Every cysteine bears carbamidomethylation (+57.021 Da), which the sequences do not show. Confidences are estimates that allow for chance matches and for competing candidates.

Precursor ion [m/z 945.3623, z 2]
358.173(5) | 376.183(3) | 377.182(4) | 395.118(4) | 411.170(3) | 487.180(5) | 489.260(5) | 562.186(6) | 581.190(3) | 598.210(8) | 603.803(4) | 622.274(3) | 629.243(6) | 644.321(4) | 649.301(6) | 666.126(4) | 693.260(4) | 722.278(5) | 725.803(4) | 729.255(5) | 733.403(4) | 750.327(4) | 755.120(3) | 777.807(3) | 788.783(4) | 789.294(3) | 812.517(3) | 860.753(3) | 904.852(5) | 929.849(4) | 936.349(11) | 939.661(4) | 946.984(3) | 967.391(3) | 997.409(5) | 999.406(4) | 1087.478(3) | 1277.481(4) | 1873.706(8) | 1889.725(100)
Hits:
1. QGEN(+0.98)GQMM(+15.99)SCTCLGN(+0.98)GK, 85%
Mods: deamidation on N4, oxidation on M8 and deamidation on N15; Theoretical neutral mass: 1888.7060 Da; Error: +2.2 ppm; Taxon: Homo sapiens; Residues the ladder does not order: Q1-G5, Q6-M8, S9-T11, C12-L13, G14-K17
Ions assigned:
* 358.173 = y4-H2O
* 376.183 = y4
* 487.180 = b5
* 598.210 = b6-NH3
* 629.243 = y11-H2O++
* 649.301 = y6
* 722.278 = y13-NH3++
* 729.255 = b7-NH3
* 936.349 = prec-H2O++
* 997.409 = y9
* 1889.725 = prec

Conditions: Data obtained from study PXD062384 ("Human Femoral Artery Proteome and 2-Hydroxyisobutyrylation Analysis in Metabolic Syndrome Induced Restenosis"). This one is from Homo sapiens. The digestion used trypsin. The peptides were measured on timsTOF Pro. Fragment m/z values are singly charged equivalents where a charge could be assigned, and as recorded otherwise.